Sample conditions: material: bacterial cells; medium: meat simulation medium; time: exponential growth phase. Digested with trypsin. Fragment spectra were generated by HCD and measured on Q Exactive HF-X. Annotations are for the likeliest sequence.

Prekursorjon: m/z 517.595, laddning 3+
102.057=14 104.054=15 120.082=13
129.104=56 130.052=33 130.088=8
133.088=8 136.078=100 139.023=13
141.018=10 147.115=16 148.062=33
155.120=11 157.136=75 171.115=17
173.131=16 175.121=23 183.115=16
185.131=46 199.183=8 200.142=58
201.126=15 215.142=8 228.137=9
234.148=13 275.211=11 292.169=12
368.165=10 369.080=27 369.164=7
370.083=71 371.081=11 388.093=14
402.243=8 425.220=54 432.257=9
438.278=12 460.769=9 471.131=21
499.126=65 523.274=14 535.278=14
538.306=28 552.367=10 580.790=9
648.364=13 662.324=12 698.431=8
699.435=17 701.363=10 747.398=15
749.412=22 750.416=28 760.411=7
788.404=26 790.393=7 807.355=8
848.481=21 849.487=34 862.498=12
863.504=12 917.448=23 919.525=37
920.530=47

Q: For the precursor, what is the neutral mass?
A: In daltons, 1549.763, from (m/z − 1.00728) × 3.

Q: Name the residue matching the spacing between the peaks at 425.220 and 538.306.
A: A residue mass of 113.084, that of leucine or isoleucine (L/I), matches the observed gap of 113.086.

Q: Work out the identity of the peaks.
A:
175.12  y1
425.22  y3
538.31  y4
788.40  y6
917.45  y7
523.27  y8(2+)
580.79  y9(2+)
662.32  y10(2+)
228.14  b2
200.14  a2
102.06  E immonium
136.08  Y immonium

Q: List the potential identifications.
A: NLYDKESYISYR
How sure: almost certain
Probable co-eluting peptide: AIVTLTAESK [z=2] - y1 147.12, b2 185.13, y2 234.15, y5 535.28, y6 648.36, y7 749.41, y8 848.48